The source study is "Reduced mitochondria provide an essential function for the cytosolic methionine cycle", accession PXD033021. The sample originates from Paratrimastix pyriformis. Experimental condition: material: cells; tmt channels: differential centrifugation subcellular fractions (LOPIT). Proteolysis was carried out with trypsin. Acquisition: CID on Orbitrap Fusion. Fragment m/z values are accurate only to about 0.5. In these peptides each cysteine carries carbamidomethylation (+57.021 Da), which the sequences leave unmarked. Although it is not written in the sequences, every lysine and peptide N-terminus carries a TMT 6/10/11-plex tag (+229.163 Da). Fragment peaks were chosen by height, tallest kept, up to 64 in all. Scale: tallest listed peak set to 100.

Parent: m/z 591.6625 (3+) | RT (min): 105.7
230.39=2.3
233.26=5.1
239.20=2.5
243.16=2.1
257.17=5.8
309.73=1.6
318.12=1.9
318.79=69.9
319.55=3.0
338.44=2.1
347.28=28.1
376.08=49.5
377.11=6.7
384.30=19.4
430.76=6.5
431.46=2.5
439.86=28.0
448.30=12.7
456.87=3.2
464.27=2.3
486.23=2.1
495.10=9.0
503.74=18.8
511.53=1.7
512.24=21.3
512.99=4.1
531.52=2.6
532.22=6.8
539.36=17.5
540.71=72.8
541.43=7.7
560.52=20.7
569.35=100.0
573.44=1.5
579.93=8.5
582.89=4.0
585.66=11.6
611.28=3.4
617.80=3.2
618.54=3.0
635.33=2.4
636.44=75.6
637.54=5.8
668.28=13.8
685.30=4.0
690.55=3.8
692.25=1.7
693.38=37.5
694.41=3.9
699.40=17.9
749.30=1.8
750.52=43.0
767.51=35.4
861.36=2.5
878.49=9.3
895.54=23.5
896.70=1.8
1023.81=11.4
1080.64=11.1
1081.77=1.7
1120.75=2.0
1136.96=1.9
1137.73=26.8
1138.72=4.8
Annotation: y2 539.36; y3 636.44; y3^2 318.79; y4 693.38; y4^2 347.28; y5 750.52; y6 878.49; y6^2 439.86; b2 464.27; b3 611.28; b4 668.28; b5 767.51; b5^2 384.30; b6 895.54; b6^2 448.30; b7^2 512.24; b8 1080.64; b8^2 540.71; b9 1137.73; b9^2 569.35; b10^2 617.80; b9-H2O^2 560.52; y5^2 or y1 376.08; precursor-H2O^3 585.66; y3 isotope 637.54; y4 isotope 694.41; b6 isotope 896.70; b8 isotope 1081.77; b9 isotope 1138.72
Peptide: FSFGVQQGGPYK
Estimated confidence: 99%
Elemental formula: C78[13C]8H127N17[15N]2O21
Mass error: -0.4 ppm
Backbone bonds with an ion: 9 of 11
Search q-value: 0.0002
Source protein: Copii-coated vesicle protein (PAPYR_4655, A0ABQ8UJE8)
Measured neutral mass: 1771.966 Da
Order taken from the database: F1-S2, Y11-K12